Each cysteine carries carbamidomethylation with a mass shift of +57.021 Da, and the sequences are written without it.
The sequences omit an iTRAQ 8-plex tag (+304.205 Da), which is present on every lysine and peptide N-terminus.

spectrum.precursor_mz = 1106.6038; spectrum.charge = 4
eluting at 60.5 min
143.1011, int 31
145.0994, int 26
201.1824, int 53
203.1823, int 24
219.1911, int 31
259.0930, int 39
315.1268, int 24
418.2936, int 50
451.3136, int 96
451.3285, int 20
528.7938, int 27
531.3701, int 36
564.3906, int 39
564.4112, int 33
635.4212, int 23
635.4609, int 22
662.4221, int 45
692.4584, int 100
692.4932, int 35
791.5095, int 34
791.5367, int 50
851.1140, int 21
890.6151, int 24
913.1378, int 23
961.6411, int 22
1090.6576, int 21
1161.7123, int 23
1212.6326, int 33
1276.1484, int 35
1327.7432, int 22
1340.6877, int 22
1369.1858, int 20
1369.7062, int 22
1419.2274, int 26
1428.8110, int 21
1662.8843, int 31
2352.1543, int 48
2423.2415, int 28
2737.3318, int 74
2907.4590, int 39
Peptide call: LIMHEQVTATPHLGASTMEAQEGVAIEIAEAVVGALK [firm, 99%]
Mods: only the fixed ones; Theoretical neutral mass: 4422.3752 Da; Mass error: +2.5 ppm; Matched intensity: 61%; Backbone bonds with an ion: 19 of 36; Order not fixed by the main ion series: I2-M3, H4-Q6, V7-A9, T10-H12, L13-E19, V24-A25, I26-I28, G34-A35
Fragment ions: b_1 418.2936 | y_1 451.3136 | b_6^2 528.7938 | y_2 564.4112 | b_3 662.4221 | y_4 692.4584 | y_5 791.5367 | b_21^3 851.1140 | y_6 890.6151 | b_23^3 913.1378 | y_7 961.6411 | y_8 1090.6576 | y_9 1161.7123 | b_21^2 1276.1484 | b_9 1327.7432 | b_22^2 1340.6877 | b_23^2 1369.1858 | b_12 1662.8843 | b_19 2352.1543 | b_20 2423.2415 | b_23 2737.3318 | b_25 2907.4590

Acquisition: Source organism: Arachis hypogaea. Recorded for this sample: run type: fraction series; material: shell; extract: high-pH reversed-phase peptide fraction; itraq channels: mixed treatment conditions. Proteins were subjected to digestion with trypsin. Instrument: TripleTOF 5600.